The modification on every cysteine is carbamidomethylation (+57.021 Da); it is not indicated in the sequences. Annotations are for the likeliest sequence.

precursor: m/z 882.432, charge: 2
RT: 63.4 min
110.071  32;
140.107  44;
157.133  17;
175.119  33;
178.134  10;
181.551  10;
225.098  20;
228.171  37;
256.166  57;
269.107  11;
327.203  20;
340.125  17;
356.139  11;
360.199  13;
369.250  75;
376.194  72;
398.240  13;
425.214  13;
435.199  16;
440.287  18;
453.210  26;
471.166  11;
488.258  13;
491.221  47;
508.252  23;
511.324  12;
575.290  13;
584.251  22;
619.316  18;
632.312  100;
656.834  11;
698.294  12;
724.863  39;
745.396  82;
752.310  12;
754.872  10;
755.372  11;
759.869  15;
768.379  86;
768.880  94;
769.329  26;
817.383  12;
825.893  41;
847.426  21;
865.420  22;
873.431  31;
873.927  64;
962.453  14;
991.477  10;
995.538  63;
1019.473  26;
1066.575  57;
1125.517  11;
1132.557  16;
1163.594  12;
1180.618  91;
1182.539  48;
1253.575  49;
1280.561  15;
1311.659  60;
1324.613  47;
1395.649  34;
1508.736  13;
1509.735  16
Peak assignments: 175.119 = y_1; 360.199 = y_3; 488.258 = y_4; 575.290 = y_5; 632.312 = y_6; 745.396 = y_7; 995.538 = y_9; 1066.575 = y_10; 1180.618 = y_11; 1311.659 = y_12; 724.863 = y_13 2+; 768.379 = y_14 2+; 825.893 = y_15 2+; 453.210 = b_4; 584.251 = b_5; 698.294 = b_6; 769.329 = b_7; 1019.473 = b_9; 1132.557 = b_10; 865.420 = y_8-NH3; 1163.594 = y_11-NH3; 759.869 = y_14-NH3 2+; 817.383 = y_15-NH3 2+; 435.199 = b_4-H2O; 752.310 = b_7-NH3; 425.214 = a_4; 991.477 = a_9; 873.431 = prec-H2O 2+; 873.927 = prec-NH3 2+; 225.098 = int SH; 269.107 = int HM; 340.125 = int N(+0.98)SH; 356.139 = int SHM; 471.166 = int N(+0.98)SHM; 110.071 = immonium H; 768.880 = y_14 2+ M+1
Proposed sequence: LN(+0.98)SHMNALHLGSQANR
Estimated probability: 98%
Modifications: deamidation on N2; Theoretical neutral mass: 1762.8533 Da; Intensity explained: 61%; Bond coverage: 13 of 15; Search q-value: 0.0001; Source protein: Glucose-6-phosphate 1-dehydrogenase (G6PD, P11413); Order not shown by the fragments: L8-H9, A14-N15

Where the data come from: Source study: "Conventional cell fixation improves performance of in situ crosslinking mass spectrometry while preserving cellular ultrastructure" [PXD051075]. Species in the dataset: Escherichia coli and Homo sapiens. Sample details: strain: A549; material: cells; treatment: no fixation; dose: 1 mM labeling reagent; time: 30 min labeling; medium: Ham's F-12K with 10% FBS. The peptides result from digestion with trypsin. Note that the data were acquired on Orbitrap Eclipse with HCD fragmentation.